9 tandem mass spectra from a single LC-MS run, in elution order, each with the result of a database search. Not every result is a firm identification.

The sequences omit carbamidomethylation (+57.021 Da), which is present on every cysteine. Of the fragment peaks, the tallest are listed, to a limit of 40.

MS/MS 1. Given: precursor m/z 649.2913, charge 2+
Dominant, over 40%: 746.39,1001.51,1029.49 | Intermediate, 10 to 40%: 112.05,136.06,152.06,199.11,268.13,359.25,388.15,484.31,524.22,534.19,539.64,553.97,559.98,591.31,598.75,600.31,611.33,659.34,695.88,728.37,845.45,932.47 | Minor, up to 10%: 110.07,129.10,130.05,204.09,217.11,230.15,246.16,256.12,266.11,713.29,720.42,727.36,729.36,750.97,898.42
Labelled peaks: y2 +AR = 246.16 | y6 = 659.34 | y7 +S = 746.39 | y8 +V = 845.45 | y9 +S = 932.47 | b2 +TP = 199.11 | y7-H2O = 728.37 | y7-NH3 = 729.36 | y10-H3PO4 = 1001.51 | b3-H3PO4 = 268.13 | b5-H2O = 534.19 | prec-H3PO4 2+ = 600.31 | internal SGNE = 388.15
Putative peptide: TPS[Phospho]SVSGNELAR
Estimated confidence: 0.95
Chemical formula: C49H85N16O23P | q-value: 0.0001 | Observed mass: 1296.568 Da

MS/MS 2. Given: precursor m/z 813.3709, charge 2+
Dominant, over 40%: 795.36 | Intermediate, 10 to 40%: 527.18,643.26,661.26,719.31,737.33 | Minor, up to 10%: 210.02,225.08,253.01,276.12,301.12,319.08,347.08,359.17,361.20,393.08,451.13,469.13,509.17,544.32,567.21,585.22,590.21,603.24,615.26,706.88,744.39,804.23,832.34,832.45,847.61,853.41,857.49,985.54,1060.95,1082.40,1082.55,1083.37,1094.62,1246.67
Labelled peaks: y4 = 544.32 | y6 +AE = 744.39 | y7 +L = 857.49 | y8 +Q = 985.54 | y10 +FN = 1246.67 | b9 = 1082.40 | y9-NH3 = 1082.55 | y12-H3PO4 2+ = 706.88
Putative peptide: DPS[Phospho]FNQLAEQLQR
Estimated confidence: 0.90
Chemical formula: C66H105N20O26P | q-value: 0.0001 | Observed mass: 1624.727 Da

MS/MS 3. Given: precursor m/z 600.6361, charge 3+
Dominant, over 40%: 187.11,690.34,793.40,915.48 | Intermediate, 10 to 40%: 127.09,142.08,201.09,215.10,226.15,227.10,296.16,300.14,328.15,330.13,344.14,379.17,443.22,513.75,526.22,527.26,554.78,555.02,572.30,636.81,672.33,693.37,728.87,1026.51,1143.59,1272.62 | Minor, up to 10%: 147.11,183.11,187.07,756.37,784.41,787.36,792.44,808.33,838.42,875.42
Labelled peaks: y1 +K = 147.11 | y6 = 690.34 | y8 +PK = 915.48 | y10 +VE = 1143.59 | y10 2+ = 572.30 | y11 +E = 1272.62 | y11 2+ = 636.81 | y12 2+ +L = 693.37 | y13 2+ +A = 728.87 | y14 2+ +E = 793.40 | b2 +DV = 215.10 | b3 +E = 344.14 | b7 = 756.37 | y6-H2O = 672.33 | y9-H2O = 1026.51 | y9-H2O 2+ = 513.75 | y14-H2O 2+ = 784.41 | a2 = 187.11 | internal EA = 201.09 | internal PK = 226.15 | internal PET = 328.15
Putative peptide: DVEALEVEPKPETSEK
Estimated confidence: 0.99
Chemical formula: C77H126N18O31 | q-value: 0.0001 | Observed mass: 1798.886 Da

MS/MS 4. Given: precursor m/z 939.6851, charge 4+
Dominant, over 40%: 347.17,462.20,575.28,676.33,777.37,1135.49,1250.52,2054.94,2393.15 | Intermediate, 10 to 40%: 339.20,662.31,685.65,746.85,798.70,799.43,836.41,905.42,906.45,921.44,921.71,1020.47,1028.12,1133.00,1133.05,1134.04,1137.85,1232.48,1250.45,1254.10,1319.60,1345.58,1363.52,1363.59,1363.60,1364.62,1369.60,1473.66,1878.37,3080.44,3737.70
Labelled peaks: y3 +GDR = 347.17 | y4 +D = 462.20 | y5 +I = 575.28 | y6 +T = 676.33 | y7 +T = 777.37 | y8 +Q = 905.42 | y9 +D = 1020.47 | y10 +D = 1135.49 | y11 +D = 1250.52 | y12 +I = 1363.60 | b8 = 799.43 | b21 = 2054.94 | b21 3+ = 685.65 | b23 2+ +PI = 1133.05 | b24 +Q = 2393.15 | b30 = 3080.44 | y11-H2O = 1232.48 | y12-H2O = 1345.58 | y13-H2O = 1473.66 | y25-H2O 2+ = 1364.62 | prec 2+ = 1878.37 | internal PIQ = 339.20
Putative peptide: KKPATTGDGPGIDDDNDATNAPIQIDDDQTTIDGDR
Estimated confidence: 0.90
Chemical formula: C152H243N45O66 | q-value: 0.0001 | Observed mass: 3754.711 Da

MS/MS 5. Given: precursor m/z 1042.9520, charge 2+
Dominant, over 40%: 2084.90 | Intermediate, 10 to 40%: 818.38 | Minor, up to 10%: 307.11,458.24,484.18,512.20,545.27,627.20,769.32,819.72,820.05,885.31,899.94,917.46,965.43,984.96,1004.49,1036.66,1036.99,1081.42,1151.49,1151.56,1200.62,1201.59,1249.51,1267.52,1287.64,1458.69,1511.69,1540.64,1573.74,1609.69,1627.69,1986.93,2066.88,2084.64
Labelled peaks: y4 = 458.24 | y5 +S = 545.27 | y7 +CI = 818.38 | y8 +V = 917.46 | y9 +S = 1004.49 | y11 +PV = 1200.62 | y12 +S = 1287.64 | y14 +GN = 1458.69 | y15 +D = 1573.74 | b6 = 627.20 | b9 +GNS = 885.31 | b11 +PV = 1081.42 | b13 +SV = 1267.52 | b15 +CI = 1540.64 | b16 +S = 1627.69 | y18-H3PO4 2+ = 899.94 | b13-H2O = 1249.51 | b16-H2O = 1609.69 | prec = 2084.90
Putative peptide: STS[Phospho]GVDGNSPVSVCISPGER
Estimated confidence: 0.50
Other possibilities: S[Phospho]TSGVDGNSPVSVCISPGER 0.35; ST[Phospho]SGVDGNSPVSVCISPGER 0.10
Observed mass: 2083.889 Da

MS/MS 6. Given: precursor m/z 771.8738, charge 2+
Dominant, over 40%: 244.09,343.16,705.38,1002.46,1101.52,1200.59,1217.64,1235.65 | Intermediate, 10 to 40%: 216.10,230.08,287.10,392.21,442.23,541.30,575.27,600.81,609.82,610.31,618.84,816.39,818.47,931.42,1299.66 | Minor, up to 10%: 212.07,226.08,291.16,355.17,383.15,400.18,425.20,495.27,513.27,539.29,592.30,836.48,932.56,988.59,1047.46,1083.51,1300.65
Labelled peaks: y3 +GSK = 291.16 | y4 +T = 392.21 | y5 +F = 539.29 | y7 +NY = 816.39 | y8 +D = 931.42 | y9 +A = 1002.46 | y10 +V = 1101.52 | y11 +V = 1200.59 | y12 +V = 1299.66 | b2 +NE = 244.09 | b3 +V = 343.16 | b4 +V = 442.23 | b5 +V = 541.30 | y7-NH3 2+ = 400.18 | y10-H2O = 1083.51 | b2-H2O = 226.08 | b4-NH3 = 425.20 | a2 = 216.10 | internal DN = 230.08
Putative peptide: NEVVVADNYFTGSK
Estimated confidence: 0.99
Chemical formula: C68H103N17O24 | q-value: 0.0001 | From protein: UDP-glucuronic acid decarboxylase 3 (UXS3, Q9FIE8) | Observed mass: 1541.733 Da

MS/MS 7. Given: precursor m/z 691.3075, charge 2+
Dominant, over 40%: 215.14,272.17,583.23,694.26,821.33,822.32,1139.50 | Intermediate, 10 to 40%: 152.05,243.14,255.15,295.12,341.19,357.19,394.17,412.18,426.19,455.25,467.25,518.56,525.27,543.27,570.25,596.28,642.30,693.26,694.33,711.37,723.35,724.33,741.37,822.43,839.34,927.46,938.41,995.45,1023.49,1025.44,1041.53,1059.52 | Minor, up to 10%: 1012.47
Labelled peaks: y2 +PR = 272.17 | y5 +GSS[Phospho] = 583.23 | y7 +QQ = 839.34 | y8 +V = 938.41 | y9 +S = 1025.44 | y10 +N = 1139.50 | y10 2+ = 570.25 | b2 +LE = 243.14 | b3 +N = 357.19 | y2-NH3 = 255.15 | y3-H3PO4 = 341.19 | y6-H2O = 693.26 | y6-NH3 = 694.26 | y7-H3PO4 = 741.37 | y7-H2O = 821.33 | y7-NH3 = 822.32 | y9-H3PO4 = 927.46 | y10-H3PO4 = 1041.53 | b4-H2O = 426.19 | b5-H2O = 525.27 | b10-H3PO4 = 1012.47 | a2 = 215.14
Putative peptide: LENSVQQGSS[Phospho]PR
Estimated confidence: 0.98
Chemical formula: C52H89N18O24P | Observed mass: 1380.600 Da

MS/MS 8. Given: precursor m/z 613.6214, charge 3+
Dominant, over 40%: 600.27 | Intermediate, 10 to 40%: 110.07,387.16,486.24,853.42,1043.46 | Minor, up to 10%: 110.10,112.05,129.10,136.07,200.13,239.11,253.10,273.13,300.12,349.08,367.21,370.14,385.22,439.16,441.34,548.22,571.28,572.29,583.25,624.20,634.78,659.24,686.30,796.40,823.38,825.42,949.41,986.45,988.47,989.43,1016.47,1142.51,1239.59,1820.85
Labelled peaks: y3 +HTK = 385.22 | y5 +GE = 571.28 | y6 +D = 686.30 | y7 +H = 823.38 | y9 +GY = 1043.46 | y10 +V = 1142.51 | y11 +P = 1239.59 | b3 +RDD = 387.16 | b4 +V = 486.24 | b5 +N = 600.27 | b7 +PV = 796.40 | b8 +G = 853.42 | b9 +Y = 1016.47 | b11 2+ +HD = 634.78 | y1-H2O = 129.10 | y3-H2O = 367.21 | b3-NH3 = 370.14 | b5-NH3 = 583.25 | a8 = 825.42 | internal HT = 239.11 | imm(H) = 110.07
Putative peptide: RDDVNPVGYHDGEHTK
Estimated confidence: 0.99
Chemical formula: C77H115N25O28 | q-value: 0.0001 | Observed mass: 1837.842 Da

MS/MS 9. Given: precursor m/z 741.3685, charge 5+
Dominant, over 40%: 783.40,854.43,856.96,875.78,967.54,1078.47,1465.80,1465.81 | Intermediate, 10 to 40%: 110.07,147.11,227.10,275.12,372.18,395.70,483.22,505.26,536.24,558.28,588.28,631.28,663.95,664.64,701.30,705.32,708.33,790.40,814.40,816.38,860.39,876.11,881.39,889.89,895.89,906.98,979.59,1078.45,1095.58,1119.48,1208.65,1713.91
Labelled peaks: y7 = 783.40 | y8 +A = 854.43 | y9 +L = 967.54 | y10 +Q = 1095.58 | y11 +L = 1208.65 | y16 2+ = 856.96 | y26 3+ = 875.78 | b2 +HH = 275.12 | b7 = 790.40 | b7 2+ = 395.70 | b9 +CQ = 1078.47 | b10 2+ +P = 588.28 | b17 2+ = 889.89 | b18 3+ +L = 631.28 | b5-H2O = 558.28 | imm(H) = 110.07
Putative peptide: HHISTVDCQPSGPASGM[Oxidation]LVFVSGNLQLAGEEHALK
Estimated confidence: 0.90
Chemical formula: C159H252N46O52S2 | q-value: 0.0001 | Observed mass: 3701.806 Da

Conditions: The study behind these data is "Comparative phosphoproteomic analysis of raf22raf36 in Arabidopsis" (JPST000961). In terms of species, the sample is from Arabidopsis thaliana. Protein digestion was performed with trypsin. Which instrument? TripleTOF 5600.